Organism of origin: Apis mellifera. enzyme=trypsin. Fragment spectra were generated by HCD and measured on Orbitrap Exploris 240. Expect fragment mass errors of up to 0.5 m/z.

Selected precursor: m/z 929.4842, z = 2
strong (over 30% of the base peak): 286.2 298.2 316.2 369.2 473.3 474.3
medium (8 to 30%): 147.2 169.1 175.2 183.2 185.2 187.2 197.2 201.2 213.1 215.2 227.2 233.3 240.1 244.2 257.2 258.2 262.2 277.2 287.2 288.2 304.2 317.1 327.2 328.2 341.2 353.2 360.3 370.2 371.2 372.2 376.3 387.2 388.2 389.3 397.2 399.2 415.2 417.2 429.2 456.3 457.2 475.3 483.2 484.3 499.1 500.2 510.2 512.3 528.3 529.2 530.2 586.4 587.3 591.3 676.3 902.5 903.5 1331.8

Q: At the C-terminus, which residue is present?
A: Residue: lysine (K).

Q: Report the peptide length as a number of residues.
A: Its length is 16 residues.

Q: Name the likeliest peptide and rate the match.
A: EADVIFVIEQQIPNDK
Confidence: 0.99

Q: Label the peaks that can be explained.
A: 473.3 [y4]; 316.2 [b3]; 298.2 [b3-H2O]; 387.2 [a4]; 288.2 [a3]; 415.2 [b4]; 528.3 [b5]; 262.2 [y2]; 500.2 [a5]; 510.2 [b5-H2O]; 244.2 [y2-H2O]; 586.4 [y5]; 456.3 [y4-NH3]; 397.2 [b4-H2O]; 376.3 [y3]; 147.2 [y1]; 201.2 [b2]

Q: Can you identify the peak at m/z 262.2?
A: The peak at m/z 262.2 is y2: the last 2 residues (DK), charge 1+.

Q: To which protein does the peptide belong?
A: Apolipophorins (LOC408961, A0A7M7SQ18), residues 3078 to 3093.